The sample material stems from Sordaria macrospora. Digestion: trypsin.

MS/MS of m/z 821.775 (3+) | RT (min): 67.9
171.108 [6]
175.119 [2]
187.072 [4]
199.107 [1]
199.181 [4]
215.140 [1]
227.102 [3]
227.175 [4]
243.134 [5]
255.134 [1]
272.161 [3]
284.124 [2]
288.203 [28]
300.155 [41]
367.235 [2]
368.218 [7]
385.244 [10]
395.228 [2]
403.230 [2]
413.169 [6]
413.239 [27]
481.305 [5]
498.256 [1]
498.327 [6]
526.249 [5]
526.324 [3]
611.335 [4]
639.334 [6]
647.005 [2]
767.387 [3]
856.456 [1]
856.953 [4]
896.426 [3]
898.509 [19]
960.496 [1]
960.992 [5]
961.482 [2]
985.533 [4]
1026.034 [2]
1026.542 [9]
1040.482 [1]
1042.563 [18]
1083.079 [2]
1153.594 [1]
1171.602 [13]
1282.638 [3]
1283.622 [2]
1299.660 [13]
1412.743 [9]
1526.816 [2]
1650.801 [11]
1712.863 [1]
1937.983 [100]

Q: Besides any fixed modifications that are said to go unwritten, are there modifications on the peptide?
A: The answer is no.

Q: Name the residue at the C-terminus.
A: The residue is arginine (R).

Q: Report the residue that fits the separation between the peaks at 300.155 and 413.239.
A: The distance between the peaks is 113.084, which fits the residue mass of leucine or isoleucine (L/I), 113.084.

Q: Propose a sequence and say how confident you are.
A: {"IGELLPEGELLQEGSPGNKVDLR": "99%"}

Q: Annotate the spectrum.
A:
  175.119 y_1
  187.072 int GE
  199.107 int PE-CO
  199.181 int LL-CO
  215.140 int EL-CO
  227.102 int PE
  227.175 int LL
  243.134 int EL
  272.161 a_3
  284.124 int PEG
  288.203 y_2
  300.155 b_3
  385.244 a_4
  395.228 b_4-H2O
  403.230 y_3
  413.169 int PEGE
  413.239 b_4
  498.327 a_5
  526.249 int PEGEL
  526.324 b_5
  639.334 int PEGELL
  856.456 y_16++
  898.509 y_8
  960.496 y_18-H2O++
  960.992 y_18-NH3++
  985.533 y_9
  1026.034 y_19++
  1042.563 y_10
  1153.594 y_11-H2O
  1171.602 y_11
  1282.638 y_12-NH3
  1299.660 y_12
  1412.743 y_13
  1937.983 y_18

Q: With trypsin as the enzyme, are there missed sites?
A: The peptide has 1, after K19.

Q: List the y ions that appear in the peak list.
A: y1, y2, y3, y8, y9, y10, y11, y12, y13, y16, y18 and y19.

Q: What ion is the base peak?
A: The annotation at m/z 1937.983 is y_18, which stands for the last 18 residues (PEGELLQEGSPGNKVDLR), charge 1+.